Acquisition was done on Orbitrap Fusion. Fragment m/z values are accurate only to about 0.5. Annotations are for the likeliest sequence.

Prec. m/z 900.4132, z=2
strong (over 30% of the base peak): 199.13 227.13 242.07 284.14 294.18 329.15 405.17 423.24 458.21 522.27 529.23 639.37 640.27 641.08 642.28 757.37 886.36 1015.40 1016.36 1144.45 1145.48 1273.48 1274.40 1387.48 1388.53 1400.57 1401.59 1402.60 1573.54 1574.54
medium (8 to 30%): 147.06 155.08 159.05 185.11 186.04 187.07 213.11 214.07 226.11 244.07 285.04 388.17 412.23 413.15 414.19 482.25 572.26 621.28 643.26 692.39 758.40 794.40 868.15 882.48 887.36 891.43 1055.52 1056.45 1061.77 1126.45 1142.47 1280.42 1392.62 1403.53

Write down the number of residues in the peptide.
16 residues.

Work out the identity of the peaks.
185.11	y1
199.13	a2
227.13	b2
242.07	y2
284.14	b3
329.15	y3
413.15	b4
458.21	y4
529.23	y5
642.28	y6
643.26	y6 isotope
757.37	y7
758.40	y7 isotope
886.36	y8
887.36	y8 isotope
891.43	parent-H2O 2+
1015.40	y9
1016.36	y9 isotope
1126.45	y10-H2O
1144.45	y10
1145.48	y10 isotope
1273.48	y11
1274.40	y11 isotope
1387.48	y12
1388.53	y12 isotope
1573.54	y14
1574.54	y14 isotope

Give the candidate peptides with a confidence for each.
- ILGENEEEEDLAESGR[+10.0083], high

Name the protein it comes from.
Probable RNA-binding protein 19 (RBM19, Q9Y4C8), residues 388 to 403.

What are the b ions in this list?
b2, b3 and b4.

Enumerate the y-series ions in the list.
y1, y2, y3, y4, y5, y6, y7, y8, y9, y10, y11, y12 and y14.

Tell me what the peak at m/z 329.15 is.
m/z 329.15 is due to y3, that is, the last 3 residues (SGR), charge 1+.